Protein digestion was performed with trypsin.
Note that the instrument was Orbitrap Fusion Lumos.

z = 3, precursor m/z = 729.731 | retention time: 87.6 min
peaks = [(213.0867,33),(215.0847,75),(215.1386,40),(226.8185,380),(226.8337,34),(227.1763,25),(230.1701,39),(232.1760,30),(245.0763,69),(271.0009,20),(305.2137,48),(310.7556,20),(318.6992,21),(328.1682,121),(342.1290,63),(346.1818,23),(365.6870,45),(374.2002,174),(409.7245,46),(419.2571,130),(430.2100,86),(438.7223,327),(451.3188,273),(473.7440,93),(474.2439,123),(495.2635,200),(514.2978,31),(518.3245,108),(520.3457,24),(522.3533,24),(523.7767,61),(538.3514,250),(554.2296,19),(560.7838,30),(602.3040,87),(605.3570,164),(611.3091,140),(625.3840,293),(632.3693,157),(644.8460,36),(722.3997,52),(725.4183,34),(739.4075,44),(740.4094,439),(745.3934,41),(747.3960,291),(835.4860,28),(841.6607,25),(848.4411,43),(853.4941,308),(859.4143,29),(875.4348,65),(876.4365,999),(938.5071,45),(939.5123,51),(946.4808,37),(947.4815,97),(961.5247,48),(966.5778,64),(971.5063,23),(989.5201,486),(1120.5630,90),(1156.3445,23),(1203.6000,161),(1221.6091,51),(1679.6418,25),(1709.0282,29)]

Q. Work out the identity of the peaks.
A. 451.32 y1; 538.35 y2; 625.38 y3; 740.41 y4; 853.49 y5; 966.58 y6; 419.26 b1; 518.32 b2; 632.37 b3; 747.40 b4; 876.44 b5; 989.52 b6; 1120.56 b7; 1221.61 b8; 520.35 y2-H2O; 722.40 y4-H2O; 835.49 y5-H2O; 859.41 b5-NH3; 971.51 b6-H2O; 1203.60 b8-H2O; 848.44 a5; 961.52 a6; 215.14 TL internal; 227.18 LL internal; 245.08 DE internal; 328.17 LMT-H2O internal; 346.18 LMT internal; 305.21 whole tag

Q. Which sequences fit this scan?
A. [TMTpro]-NVNDELMTLLN[Deamidated]SSK[TMTpro] [firm, 99%]

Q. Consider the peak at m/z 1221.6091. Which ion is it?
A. At m/z 1221.6091 the ion is b8, which denotes the first 8 residues (NVNDELMT), charge 1+.